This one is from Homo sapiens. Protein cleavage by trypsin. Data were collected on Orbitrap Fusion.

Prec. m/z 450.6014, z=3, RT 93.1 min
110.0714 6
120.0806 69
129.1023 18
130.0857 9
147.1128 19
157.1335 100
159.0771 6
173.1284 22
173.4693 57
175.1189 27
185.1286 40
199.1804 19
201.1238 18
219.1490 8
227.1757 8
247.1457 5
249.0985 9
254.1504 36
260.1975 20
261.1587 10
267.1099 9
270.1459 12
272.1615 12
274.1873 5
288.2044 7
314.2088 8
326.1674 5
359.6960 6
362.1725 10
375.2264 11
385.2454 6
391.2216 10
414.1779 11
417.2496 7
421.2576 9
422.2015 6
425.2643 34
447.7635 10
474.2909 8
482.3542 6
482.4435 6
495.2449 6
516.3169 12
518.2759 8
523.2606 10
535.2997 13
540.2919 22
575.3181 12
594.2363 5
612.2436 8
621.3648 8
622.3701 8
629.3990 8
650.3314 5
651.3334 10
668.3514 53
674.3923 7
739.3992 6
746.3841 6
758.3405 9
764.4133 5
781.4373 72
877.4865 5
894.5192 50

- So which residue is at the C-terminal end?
  Arginine, symbol R.

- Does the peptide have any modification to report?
  No.

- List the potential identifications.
  ALASILLQDHIR, secure, 98%

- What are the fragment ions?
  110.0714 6 Imm-H
120.0806 69 n/a
129.1023 18 n/a
130.0857 9 n/a
147.1128 19 n/a
157.1335 100 a2
159.0771 6 int(AS)
173.1284 22 int(SI-CO)
173.4693 57 n/a
175.1189 27 y1
185.1286 40 b2
199.1804 19 int(IL-CO)
201.1238 18 int(SI)
219.1490 8 n/a
227.1757 8 int(IL)
247.1457 5 n/a
249.0985 9 n/a
254.1504 36 int(LAS-H2O)
260.1975 20 n/a
261.1587 10 n/a
267.1099 9 n/a
270.1459 12 n/a
272.1615 12 int(LAS)
274.1873 5 n/a
288.2044 7 y2
314.2088 8 int(SIL)
326.1674 5 y5-NH3(2+)
359.6960 6 n/a
362.1725 10 n/a
375.2264 11 n/a
385.2454 6 int(LASI)
391.2216 10 y6(2+)
414.1779 11 n/a
417.2496 7 n/a
421.2576 9 n/a
422.2015 6 n/a
425.2643 34 y3
447.7635 10 y7(2+)
474.2909 8 n/a
482.3542 6 n/a
482.4435 6 n/a
495.2449 6 n/a
516.3169 12 n/a
518.2759 8 n/a
523.2606 10 y4-NH3
535.2997 13 n/a
540.2919 22 y4
575.3181 12 n/a
594.2363 5 n/a
612.2436 8 n/a
621.3648 8 n/a
622.3701 8 n/a
629.3990 8 n/a
650.3314 5 n/a
651.3334 10 n/a
668.3514 53 y5
674.3923 7 n/a
739.3992 6 n/a
746.3841 6 n/a
758.3405 9 n/a
764.4133 5 y6-NH3
781.4373 72 y6
877.4865 5 y7-NH3
894.5192 50 y7

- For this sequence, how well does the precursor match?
  The calculated m/z equals 450.6015; accordingly, the error equals -0.2 ppm.

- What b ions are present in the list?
  b2.

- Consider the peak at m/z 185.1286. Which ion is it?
  The peak at m/z 185.1286 belongs to b2, i.e. the first 2 residues (AL), charge 1+.

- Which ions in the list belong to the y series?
  y1, y2, y3, y4, y5, y6 and y7.